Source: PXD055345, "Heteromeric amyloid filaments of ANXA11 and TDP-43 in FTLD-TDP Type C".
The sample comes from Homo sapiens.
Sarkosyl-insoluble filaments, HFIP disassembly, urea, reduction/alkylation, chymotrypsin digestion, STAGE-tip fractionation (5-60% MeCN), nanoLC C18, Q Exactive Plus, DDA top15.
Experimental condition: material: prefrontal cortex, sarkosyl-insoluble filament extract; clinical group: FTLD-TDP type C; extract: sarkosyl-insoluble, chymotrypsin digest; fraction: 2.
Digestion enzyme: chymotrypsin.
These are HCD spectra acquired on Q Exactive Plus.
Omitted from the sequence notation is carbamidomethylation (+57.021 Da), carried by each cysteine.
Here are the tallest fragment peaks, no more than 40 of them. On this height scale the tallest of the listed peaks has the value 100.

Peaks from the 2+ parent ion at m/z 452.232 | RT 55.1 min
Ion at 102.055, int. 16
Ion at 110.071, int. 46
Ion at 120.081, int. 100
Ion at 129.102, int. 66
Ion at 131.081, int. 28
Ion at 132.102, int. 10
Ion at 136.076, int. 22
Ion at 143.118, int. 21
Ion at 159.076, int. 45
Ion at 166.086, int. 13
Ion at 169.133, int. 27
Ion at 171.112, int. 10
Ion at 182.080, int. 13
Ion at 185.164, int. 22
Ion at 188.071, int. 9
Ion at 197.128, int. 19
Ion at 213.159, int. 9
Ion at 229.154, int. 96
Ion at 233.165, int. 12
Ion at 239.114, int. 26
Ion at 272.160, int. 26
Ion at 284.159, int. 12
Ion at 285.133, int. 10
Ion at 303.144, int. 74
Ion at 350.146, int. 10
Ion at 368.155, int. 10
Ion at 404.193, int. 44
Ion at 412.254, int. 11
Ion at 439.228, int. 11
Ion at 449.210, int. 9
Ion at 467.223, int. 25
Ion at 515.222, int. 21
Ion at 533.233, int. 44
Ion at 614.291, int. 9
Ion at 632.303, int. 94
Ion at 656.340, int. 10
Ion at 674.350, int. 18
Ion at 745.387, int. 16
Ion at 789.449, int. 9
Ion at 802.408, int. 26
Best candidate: TGIVETHF
Est. probability: 99%
Calculated monoisotopic mass: 902.4498 Da
Share of listed intensity explained: 68%
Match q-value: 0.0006
Cleavage: one end was not made by the enzyme
Order taken from the database: none
Interpreted peaks: 166.086: y(1)+; 303.144: y(2)+; 404.193: y(3)+; 533.233: y(4)+; 632.303: y(5)+; 745.387: y(6)+; 802.408: y(7)+; 159.076: b(2)+; 272.160: b(3)+; 285.133: y(2)-H2O+; 515.222: y(4)-H2O+; 614.291: y(5)-H2O+; 131.081: a(2)+; 143.118: internal-GI-CO; 171.112: internal-GI; 185.164: internal-IV-CO; 213.159: internal-IV; 239.114: internal-TH; 350.146: internal-ETH-H2O; 368.155: internal-ETH; 467.223: internal-VETH; 102.055: imm(E); 110.071: imm(H); 120.081: imm(F)